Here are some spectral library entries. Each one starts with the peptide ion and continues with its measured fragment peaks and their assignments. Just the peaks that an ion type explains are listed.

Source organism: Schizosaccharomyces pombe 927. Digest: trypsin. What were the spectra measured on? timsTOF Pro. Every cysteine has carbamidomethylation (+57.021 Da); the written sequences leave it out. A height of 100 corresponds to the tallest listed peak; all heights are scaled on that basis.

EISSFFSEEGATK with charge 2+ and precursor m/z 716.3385
248.16/25 y2+
312.15/23 b3-H2O+
319.19/23 y3+
376.22/25 y4+
382.18/27 int SFF
505.27/23 y5+
617.29/37 y6-NH3+
634.31/15 y6+
693.33/21 b6-H2O+
721.33/100 y7+
868.41/94 y8+
1102.51/22 y10+
1189.54/73 y11+
Probability correct: 0.99

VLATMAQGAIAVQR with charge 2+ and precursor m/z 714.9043
284.20/10 b3+
303.18/6 y2+
367.23/9 b4-H2O+
385.24/14 b4+
402.24/6 y3+
473.28/26 y4+
488.29/9 a5+
498.27/16 b5-H2O+
514.26/9 y10-NH3++
516.28/14 b5+
559.33/8 a6+
569.31/6 b6-H2O+
586.36/33 y5+
587.33/10 b6+
599.82/10 y12-H2O++
657.41/13 y6+
825.43/8 b9-H2O+
825.47/6 y8-NH3+
842.49/90 y8+
896.51/7 y9-NH3+
913.52/100 y9+
1044.57/42 y10+
1145.61/14 y11+
1216.64/12 y12+
Probability correct: 0.99